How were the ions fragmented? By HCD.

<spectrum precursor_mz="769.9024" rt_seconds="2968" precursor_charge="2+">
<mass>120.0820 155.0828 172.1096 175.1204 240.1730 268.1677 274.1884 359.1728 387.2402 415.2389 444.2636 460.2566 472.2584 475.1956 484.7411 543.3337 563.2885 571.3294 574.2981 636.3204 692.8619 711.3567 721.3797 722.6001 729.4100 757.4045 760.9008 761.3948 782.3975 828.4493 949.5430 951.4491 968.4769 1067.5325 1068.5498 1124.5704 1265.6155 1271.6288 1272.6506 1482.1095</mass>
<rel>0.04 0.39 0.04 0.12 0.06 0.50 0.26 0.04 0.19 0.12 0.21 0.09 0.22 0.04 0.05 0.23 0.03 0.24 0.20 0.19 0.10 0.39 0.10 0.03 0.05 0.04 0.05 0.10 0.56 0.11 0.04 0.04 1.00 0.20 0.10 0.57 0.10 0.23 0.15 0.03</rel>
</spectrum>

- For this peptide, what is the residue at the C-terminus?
  That is arginine (R).

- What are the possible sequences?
  PGLFGVWAHNGEVR, 0.99

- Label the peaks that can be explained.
  imm F: 120.0820
b2: 155.0828
y1: 175.1204
a3: 240.1730
b3: 268.1677
y2: 274.1884
a4: 387.2402
b4: 415.2389
a5: 444.2636
y4: 460.2566
b5: 472.2584
y8^2+: 484.7411
a6: 543.3337
b6: 571.3294
y5: 574.2981
y11^2+: 636.3204
y12^2+: 692.8619
y6: 711.3567
y13^2+: 721.3797
a7: 729.4100
b7: 757.4045
parent-H2O^2+: 760.9008
parent-NH3^2+: 761.3948
y7: 782.3975
b8: 828.4493
y8-NH3: 951.4491
y8: 968.4769
y9: 1067.5325
y10: 1124.5704
b12: 1265.6155
y11: 1271.6288

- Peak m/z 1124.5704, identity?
  The ion at m/z 1124.5704 is y10, corresponding to the last 10 residues (GVWAHNGEVR), charge 1+.

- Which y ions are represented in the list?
  y1, y2, y4, y5, y6, y7, y8, y9, y10, y11, y12 and y13.

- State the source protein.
  Protocadherin beta-15 (PCDHB15, Q9Y5E8), residues 612 to 625 (not unique: other genes encoding it, 11).

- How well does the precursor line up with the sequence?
  The calculated m/z is 769.8968, so the error is +7.3 ppm.